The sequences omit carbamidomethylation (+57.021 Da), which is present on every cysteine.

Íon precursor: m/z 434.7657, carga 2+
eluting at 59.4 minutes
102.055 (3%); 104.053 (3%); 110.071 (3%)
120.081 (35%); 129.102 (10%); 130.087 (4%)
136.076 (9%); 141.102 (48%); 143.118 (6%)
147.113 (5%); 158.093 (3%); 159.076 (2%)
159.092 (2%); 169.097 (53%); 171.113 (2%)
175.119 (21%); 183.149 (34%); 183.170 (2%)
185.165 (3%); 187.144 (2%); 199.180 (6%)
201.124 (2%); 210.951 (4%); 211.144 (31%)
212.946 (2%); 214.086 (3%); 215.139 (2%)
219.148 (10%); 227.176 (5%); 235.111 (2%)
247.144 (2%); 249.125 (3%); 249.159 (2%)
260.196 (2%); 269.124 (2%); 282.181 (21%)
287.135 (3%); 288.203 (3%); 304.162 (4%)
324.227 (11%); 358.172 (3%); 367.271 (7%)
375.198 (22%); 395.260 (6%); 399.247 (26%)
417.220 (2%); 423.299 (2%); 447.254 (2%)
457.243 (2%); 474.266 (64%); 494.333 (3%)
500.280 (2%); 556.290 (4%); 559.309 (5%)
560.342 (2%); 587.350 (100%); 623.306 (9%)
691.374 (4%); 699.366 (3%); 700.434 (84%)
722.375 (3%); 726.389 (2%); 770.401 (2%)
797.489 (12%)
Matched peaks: 175.119 -> y1 +R, 304.162 -> y2 +E, 375.198 -> y3 +A, 474.266 -> y4 +V, 587.350 -> y5 +L, 700.434 -> y6 +L, 797.489 -> y7 +P, 399.247 -> y7^2, 169.097 -> b2 +AP, 282.181 -> b3 +L, 494.333 -> b5 +LV, 158.093 -> y1-NH3, 287.135 -> y2-NH3, 358.172 -> y3-NH3, 457.243 -> y4-NH3, 141.102 -> a2, 143.118 -> int VA-CO, 171.113 -> int VA, 183.149 -> int PL-CO, 199.180 -> int LL-CO, 211.144 -> int PL, 227.176 -> int LL, 324.227 -> int PLL, 423.299 -> int PLLV, 102.055 -> immonium E
Peptide call: APLLVAER (prob. 99%)
Mods: none
Calculated monoisotopic mass: 867.5178 Da
Error: -1.1 ppm
Share of listed intensity explained: 77%
Cleavages seen: 7 of 7
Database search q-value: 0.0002
Measured neutral mass: 867.517 Da
Order not shown by the fragments: none

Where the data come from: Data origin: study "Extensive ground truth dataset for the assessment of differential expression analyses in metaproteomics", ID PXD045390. Digest: trypsin. Setup: Orbitrap Exploris 480, HCD.